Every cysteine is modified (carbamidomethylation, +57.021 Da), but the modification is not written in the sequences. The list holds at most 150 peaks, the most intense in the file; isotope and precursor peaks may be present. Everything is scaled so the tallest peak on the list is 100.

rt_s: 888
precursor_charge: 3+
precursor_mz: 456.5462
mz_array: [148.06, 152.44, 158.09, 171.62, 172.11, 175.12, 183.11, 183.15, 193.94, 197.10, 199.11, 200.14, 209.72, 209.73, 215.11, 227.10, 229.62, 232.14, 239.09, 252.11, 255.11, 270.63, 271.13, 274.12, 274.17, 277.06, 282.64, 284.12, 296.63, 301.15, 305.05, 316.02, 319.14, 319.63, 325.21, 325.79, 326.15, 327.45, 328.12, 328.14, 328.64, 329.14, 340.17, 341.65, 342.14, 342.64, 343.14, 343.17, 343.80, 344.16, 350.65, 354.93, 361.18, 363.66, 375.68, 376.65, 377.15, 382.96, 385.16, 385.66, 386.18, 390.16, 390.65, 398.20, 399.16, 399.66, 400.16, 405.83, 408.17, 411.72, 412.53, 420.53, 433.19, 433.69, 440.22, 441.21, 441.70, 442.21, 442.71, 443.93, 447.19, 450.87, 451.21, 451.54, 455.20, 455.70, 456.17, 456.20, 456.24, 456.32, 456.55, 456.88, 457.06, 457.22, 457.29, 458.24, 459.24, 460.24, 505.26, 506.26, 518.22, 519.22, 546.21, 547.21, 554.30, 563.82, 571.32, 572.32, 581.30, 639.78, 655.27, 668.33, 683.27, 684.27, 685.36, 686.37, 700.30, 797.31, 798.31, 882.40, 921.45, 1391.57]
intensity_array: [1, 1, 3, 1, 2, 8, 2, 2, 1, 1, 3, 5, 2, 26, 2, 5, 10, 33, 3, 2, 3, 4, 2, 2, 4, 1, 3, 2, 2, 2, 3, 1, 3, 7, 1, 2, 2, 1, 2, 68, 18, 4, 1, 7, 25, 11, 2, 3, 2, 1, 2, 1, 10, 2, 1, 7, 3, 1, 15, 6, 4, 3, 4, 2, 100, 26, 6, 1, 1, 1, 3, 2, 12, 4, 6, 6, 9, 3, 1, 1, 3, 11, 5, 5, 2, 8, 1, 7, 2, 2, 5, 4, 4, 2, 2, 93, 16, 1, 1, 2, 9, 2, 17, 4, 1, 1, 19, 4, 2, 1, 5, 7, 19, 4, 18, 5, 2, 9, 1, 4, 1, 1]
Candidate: DRNCHNLPEGR
Confidence: 0.99
Modifications: only the fixed ones | Share of listed intensity explained: 64% | Neutral mass: 1366.617 Da | Order not fixed by the main ion series: D1-N3
Peak labels:
175.12 y1+ +R
232.14 y2+ +G
361.18 y3+ +E
458.24 y4+ +P
229.62 y4++
571.32 y5+ +L
685.36 y6+ +N
411.72 y7++ +H
386.18 b3+ +DRN
546.21 b4+ +C
683.27 b5+ +H
342.14 b5++
797.31 b6+ +N
399.16 b6++
158.09 y1-NH3+
215.11 y2-NH3+
343.17 y3-H2O+
344.16 y3-NH3+
440.22 y4-H2O+
441.21 y4-NH3+
554.30 y5-NH3+
668.33 y6-NH3+
255.11 b2-NH3+
390.16 b6-H2O++
390.65 b6-NH3++
447.19 b7-NH3++
518.22 a4+
655.27 a5+
450.87 precursor-NH3+++
456.55 precursor+++
199.11 int(PE-CO)
227.10 int(PE)
252.11 int(HN)
284.12 int(PEG)
342.64 b5++ isotope
343.14 b5++ 2nd isotope
399.66 b6++ isotope
400.16 b6++ 2nd isotope
442.21 y4-NH3+ isotope
451.21 precursor-NH3+++ isotope
451.54 precursor-NH3+++ 2nd isotope
456.88 precursor+++ isotope
457.22 precursor+++ 2nd isotope
459.24 y4+ isotope
460.24 y4+ 2nd isotope
519.22 a4+ isotope
547.21 b4+ isotope
572.32 y5+ isotope
684.27 b5+ isotope
686.37 y6+ isotope
798.31 b6+ isotope

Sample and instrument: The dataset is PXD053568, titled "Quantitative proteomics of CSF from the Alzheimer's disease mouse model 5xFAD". Species sampled: Mus musculus. Protein digestion was performed with trypsin. Instrument and fragmentation method: Q Exactive HF, HCD.